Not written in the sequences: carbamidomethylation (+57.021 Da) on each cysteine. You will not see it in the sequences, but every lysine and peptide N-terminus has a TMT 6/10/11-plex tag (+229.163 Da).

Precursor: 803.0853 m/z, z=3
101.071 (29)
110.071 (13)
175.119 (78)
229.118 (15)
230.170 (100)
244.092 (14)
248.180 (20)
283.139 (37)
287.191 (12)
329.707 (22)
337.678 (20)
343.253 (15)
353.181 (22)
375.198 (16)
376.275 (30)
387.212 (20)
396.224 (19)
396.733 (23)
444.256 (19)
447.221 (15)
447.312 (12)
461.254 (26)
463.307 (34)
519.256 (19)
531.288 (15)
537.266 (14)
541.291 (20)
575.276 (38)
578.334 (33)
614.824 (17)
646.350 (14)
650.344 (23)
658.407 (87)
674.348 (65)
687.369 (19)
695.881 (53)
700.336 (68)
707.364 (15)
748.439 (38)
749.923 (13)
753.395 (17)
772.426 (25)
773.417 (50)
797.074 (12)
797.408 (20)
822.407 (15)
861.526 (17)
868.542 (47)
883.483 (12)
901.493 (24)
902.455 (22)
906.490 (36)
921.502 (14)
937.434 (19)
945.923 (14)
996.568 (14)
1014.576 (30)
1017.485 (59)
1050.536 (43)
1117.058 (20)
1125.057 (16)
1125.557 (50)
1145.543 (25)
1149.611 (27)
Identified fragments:
  175.119 y1
  396.733 y4++
  921.502 y5
  461.254 y5++
  1050.536 y6
  1149.611 y7
  695.881 y9++
  753.395 y10++
  287.191 b1
  447.221 b2
  575.276 b3
  674.348 b4
  773.417 b5
  902.455 b6
  1017.485 b7
  1145.543 b8
  1117.058 b15++
  687.369 y9-NH3++
  646.350 a4
  797.074 p-H2O+++
  797.408 p-NH3+++
  101.071 imm(Q)
  230.170 tag ion
Match: GCQVVEDQLVEEMKER (confidence 99%)
Modifications: only the fixed ones
Calculated monoisotopic mass: 2406.2289 Da
Share of listed intensity explained: 43%
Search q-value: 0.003
From protein: glutamate dehydrogenase [NAD(P)(+)] (G3M5H4)
Precursor neutral mass: 2406.234 Da
Order taken from the database: M13-E15

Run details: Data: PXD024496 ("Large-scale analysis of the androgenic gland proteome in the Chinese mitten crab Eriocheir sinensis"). The sample derives from Eriocheir sinensis. Conditions of this sample: material: androgenic gland. The sample was digested using trypsin. MS/MS on Q Exactive HF, fragmentation by HCD.